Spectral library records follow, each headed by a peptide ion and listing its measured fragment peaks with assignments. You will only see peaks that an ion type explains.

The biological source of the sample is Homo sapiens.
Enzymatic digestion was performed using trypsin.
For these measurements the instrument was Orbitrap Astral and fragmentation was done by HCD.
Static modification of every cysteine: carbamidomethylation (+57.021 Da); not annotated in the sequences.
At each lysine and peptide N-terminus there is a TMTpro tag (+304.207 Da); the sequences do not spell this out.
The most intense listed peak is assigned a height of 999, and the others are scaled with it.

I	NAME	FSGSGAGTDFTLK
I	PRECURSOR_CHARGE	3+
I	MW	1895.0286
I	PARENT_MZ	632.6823
M/Z,Abund,Annotation
451.32,999,y1
120.08,536,immonium F
564.40,530,y2
740.39,450,b5
811.42,359,b6
452.28,312,b1
665.45,272,y3
1084.53,233,b9
868.45,178,b7
305.21,172,whole tag
596.33,172,b3
683.37,155,b4
235.11,118,int. DF-CO
812.52,113,y4
141.07,89,int. GT-H2O
159.08,73,int. GT
249.12,72,int. FT
626.68,68,prec-H2O+++
539.31,60,b2
783.43,52,a6
1066.53,49,b9-H2O
722.38,49,b5-H2O
263.10,48,int. DF
$$$$
Probability: 99%

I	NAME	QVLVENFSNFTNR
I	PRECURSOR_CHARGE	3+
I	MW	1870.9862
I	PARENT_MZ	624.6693
M/Z,Abund,Annotation
532.34,999,b2
645.42,809,b3
433.27,620,b1
738.35,441,y6
120.08,300,immonium F
744.49,209,b4
999.46,209,y8
390.21,181,y3
175.12,175,y1
1128.50,173,y9
885.42,132,y7
651.32,124,y5
873.53,115,b5
1111.49,105,y9-NH3
504.34,98,a2
537.28,96,y4
1227.58,94,y10
226.08,85,int. EN-H2O
229.12,77,int. VE
234.12,73,int. NF-CO
262.12,72,int. NF
305.21,68,whole tag
244.09,63,int. EN
405.28,61,a1
289.16,56,y2
617.43,55,a3
982.44,49,y8-NH3
716.50,41,a4
721.32,33,y6-NH3
$$$$
Probability: 99%

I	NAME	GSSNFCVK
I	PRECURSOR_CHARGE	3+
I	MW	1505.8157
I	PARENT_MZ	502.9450
M/Z,Abund,Annotation
120.08,999,immonium F
451.32,966,y1
650.34,781,b4
550.39,632,y2
797.41,259,b5
710.42,257,y3
449.27,210,b2
536.30,194,b3
622.35,144,a4
362.23,120,b1
305.21,108,whole tag
518.29,103,b3-H2O
769.42,94,a5
632.33,65,b4-H2O
431.26,65,b2-H2O
779.41,43,b5-H2O
957.44,42,b6
508.30,33,a3
929.45,31,a6
421.27,22,a2
940.41,19,b6-NH3
$$$$
Probability: 99%

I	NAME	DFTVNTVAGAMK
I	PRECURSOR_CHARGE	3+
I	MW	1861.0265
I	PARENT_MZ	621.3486
M/Z,Abund,Annotation
451.32,999,y1
668.36,971,b3
767.42,611,b4
120.08,579,immonium F
781.46,568,y5
582.36,541,y2
710.42,500,y4
198.09,376,int. NT-H2O
964.51,359,b6-H2O
650.35,356,b3-H2O
982.52,183,b6
305.21,182,whole tag
567.31,167,b2
749.41,165,b4-H2O
216.10,164,int. NT
420.24,155,b1
881.47,130,b5
653.40,123,y3
201.12,110,int. TV
640.36,94,a3
214.12,86,int. VN
$$$$
Probability: 99%